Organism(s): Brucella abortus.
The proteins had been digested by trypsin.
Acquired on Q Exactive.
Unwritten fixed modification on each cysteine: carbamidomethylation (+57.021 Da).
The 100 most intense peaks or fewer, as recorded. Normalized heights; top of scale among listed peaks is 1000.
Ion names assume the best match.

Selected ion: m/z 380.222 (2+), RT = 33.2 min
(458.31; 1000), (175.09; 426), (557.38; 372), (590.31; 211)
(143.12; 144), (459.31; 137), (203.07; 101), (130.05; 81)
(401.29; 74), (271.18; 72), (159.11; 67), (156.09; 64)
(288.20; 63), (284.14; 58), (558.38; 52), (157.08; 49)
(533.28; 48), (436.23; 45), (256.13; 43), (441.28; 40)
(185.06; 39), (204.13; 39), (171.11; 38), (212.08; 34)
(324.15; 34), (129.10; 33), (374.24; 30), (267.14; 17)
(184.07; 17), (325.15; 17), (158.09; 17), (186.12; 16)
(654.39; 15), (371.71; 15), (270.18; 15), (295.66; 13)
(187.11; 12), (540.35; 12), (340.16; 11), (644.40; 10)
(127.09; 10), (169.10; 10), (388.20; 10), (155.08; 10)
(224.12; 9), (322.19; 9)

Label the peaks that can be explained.
288.20: y2 +IR
401.29: y3 +L
458.31: y4 +G
557.38: y5 +V
203.07: b2 +DS
158.09: y1-NH3
271.18: y2-NH3
441.28: y4-NH3
540.35: y5-NH3
185.06: b2-H2O
371.71: precursor-NH3++
143.12: internal-GL-CO
159.11: internal-SV-CO
169.10: internal-SV-H2O
171.11: internal-GL
187.11: internal-SV
270.18: internal-VGL
459.31: y4 13C
558.38: y5 13C

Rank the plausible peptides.
DSVGLIR (almost certain, 99%)